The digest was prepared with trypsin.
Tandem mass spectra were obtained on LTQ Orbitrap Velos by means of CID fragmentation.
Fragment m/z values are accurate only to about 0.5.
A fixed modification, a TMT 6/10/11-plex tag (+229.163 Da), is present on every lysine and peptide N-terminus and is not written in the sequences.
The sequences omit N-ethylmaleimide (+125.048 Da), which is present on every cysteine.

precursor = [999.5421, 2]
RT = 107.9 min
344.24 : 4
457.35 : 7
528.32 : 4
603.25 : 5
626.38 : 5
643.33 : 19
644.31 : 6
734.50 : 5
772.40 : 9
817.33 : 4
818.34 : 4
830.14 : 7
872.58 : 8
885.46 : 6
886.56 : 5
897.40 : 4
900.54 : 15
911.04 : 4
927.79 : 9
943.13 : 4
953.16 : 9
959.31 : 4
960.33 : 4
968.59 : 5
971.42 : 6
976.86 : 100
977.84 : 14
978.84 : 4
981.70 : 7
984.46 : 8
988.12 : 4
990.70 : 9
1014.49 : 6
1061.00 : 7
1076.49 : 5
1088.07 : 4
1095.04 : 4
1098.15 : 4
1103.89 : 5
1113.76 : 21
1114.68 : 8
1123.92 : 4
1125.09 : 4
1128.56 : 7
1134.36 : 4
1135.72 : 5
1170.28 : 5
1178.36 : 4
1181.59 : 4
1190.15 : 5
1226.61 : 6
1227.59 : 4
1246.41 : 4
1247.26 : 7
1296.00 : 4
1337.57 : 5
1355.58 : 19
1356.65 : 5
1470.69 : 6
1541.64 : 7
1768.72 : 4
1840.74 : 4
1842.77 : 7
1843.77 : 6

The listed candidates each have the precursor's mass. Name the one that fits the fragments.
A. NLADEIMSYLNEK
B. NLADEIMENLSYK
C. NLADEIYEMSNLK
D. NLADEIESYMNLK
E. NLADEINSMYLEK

Candidate D. Matched b and y ions stand at 12 for A, 12 for B, 12 for C, 16 for D and 11 for E.

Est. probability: 99%
Ion assignments: 344.24 [b(1)], 457.35 [b(2)], 528.32 [b(3)], 603.25 [y(3)], 626.38 [b(4)-NH3], 643.33 [b(4)], 644.31 [b(4) isotope], 734.50 [y(4)], 772.40 [b(5)], 885.46 [b(6)], 897.40 [y(5)], 984.46 [y(6)], 990.70 [precursor-H2O 2+], 1014.49 [b(7)], 1226.61 [y(8)], 1227.59 [y(8) isotope], 1337.57 [y(9)-H2O], 1355.58 [y(9)], 1356.65 [y(9) isotope], 1470.69 [y(10)]